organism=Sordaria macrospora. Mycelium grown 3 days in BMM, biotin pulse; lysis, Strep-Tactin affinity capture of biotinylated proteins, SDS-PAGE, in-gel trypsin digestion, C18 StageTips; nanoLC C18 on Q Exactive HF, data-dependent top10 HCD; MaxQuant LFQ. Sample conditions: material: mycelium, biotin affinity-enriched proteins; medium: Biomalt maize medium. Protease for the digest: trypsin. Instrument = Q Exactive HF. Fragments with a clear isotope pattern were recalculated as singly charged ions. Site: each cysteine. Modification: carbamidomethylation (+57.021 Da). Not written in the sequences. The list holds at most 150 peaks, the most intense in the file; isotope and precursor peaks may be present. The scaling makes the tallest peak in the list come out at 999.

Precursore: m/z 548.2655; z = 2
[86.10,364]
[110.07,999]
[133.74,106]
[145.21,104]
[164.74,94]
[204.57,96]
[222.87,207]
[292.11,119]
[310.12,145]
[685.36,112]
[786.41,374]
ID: DGHTYLYAR - 0.90
Modified residues: none; Theoretical neutral mass: 1094.5145 Da; Error: +1.8 ppm; Share of listed intensity explained: 78%; Bond coverage: 2 of 8; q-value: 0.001; Species: Sordaria macrospora
Assigned peaks:
ion	m/z
y5	685.36
y6	786.41
b3	310.12
b3-H2O	292.11
imm(L/I)	86.10
imm(H)	110.07